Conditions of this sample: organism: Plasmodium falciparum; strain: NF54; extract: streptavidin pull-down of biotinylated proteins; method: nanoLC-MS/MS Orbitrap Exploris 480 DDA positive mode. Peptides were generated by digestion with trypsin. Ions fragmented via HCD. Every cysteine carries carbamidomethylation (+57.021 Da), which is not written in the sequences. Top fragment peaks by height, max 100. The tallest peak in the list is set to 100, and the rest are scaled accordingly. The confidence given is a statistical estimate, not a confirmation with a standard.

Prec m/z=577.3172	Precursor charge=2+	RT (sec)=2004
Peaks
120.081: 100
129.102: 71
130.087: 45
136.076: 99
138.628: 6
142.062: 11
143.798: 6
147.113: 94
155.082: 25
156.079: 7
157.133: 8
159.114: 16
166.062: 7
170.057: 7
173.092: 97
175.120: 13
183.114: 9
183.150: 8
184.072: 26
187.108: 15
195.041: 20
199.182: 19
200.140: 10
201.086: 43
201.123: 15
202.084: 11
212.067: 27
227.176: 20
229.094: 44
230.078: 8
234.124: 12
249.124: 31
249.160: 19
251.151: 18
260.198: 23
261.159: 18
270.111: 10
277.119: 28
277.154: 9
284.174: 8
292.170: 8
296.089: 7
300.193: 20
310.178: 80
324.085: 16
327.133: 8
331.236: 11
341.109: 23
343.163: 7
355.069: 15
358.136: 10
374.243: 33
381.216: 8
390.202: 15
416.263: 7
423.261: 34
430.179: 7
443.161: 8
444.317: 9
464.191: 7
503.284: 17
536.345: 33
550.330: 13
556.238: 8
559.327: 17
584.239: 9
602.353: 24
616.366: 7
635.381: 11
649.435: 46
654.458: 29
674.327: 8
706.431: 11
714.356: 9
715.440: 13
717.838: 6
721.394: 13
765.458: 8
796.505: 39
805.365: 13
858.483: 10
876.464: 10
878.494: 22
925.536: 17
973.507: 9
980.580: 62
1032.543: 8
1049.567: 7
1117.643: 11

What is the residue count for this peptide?
9 amino acid residues.

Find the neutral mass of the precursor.
1152.620 Da, where the mass equals 2 times (m/z − 1.00728).

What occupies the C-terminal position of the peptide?
Lysine, i.e. K.

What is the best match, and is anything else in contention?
{"NNEFLLIYK": 0.99}

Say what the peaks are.
y1 147.113
y2 310.178
y3 423.261
y4 536.345
y5 649.435
y6 796.505
y7 925.536
b2 229.094
b3 358.136
y1-H2O 129.102
y1-NH3 130.087
b2-NH3 212.067
b3-NH3 341.109
int. FLL 374.243
int. EFL 390.202
int. EFLL 503.284
imm F 120.081
imm Y 136.076
Probably mixed in: AESVIIHPNDPILALK [z=3] - b2 201.086, y2 260.198, y3 331.236, y4 444.317, y6 654.458, y9 980.580, y10 1117.643